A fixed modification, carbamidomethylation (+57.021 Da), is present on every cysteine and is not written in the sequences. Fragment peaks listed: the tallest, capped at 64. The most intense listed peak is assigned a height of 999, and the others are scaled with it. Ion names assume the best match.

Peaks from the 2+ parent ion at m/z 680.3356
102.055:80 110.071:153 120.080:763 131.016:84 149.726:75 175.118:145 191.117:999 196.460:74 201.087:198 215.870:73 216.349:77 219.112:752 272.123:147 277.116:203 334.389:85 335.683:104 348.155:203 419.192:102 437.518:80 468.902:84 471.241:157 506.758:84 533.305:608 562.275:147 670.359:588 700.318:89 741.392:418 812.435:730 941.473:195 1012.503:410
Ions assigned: {"y1": 175.118, "y5": 533.305, "y6": 670.359, "y6^2": 335.683, "y7": 741.392, "y8": 812.435, "y9": 941.473, "y9^2": 471.241, "y10": 1012.503, "y10^2": 506.758, "b2": 219.112, "b3": 348.155, "b4": 419.192, "y11-18^2": 562.275, "a2": 191.117, "int. EA": 201.087, "int. AEA": 272.123, "int. FE": 277.116, "Imm-E": 102.055, "Imm-H": 110.071, "Imm-F": 120.080}
Peptide: AFEAEAAHGTVTR [firm]
PTMs: none | Molecular formula: C58H90N18O20 | Calculated mass: 1358.6579 Da | Precursor error: -0.9 ppm | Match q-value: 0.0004

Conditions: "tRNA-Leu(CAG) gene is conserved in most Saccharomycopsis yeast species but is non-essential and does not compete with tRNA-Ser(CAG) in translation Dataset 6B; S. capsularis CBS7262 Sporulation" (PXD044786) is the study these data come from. Sampled organism(s): Saccharomycopsis capsularis. The study asks whether the tRNA-Leu(CAG) gene retained in Saccharomycopsis yeasts is used in translation, which would give Leu at CUG codons instead of the usual Ser. This dataset holds proteomes of sporulating Saccharomycopsis capsularis strain CBS7262 cells, analysed as fractionated peptides or whole cell lysate, to check the amino acid decoded at CUG sites. Protease for the digest: trypsin. Instrument of acquisition: Q Exactive. Charge deconvolution was applied to those fragments whose charge was readable.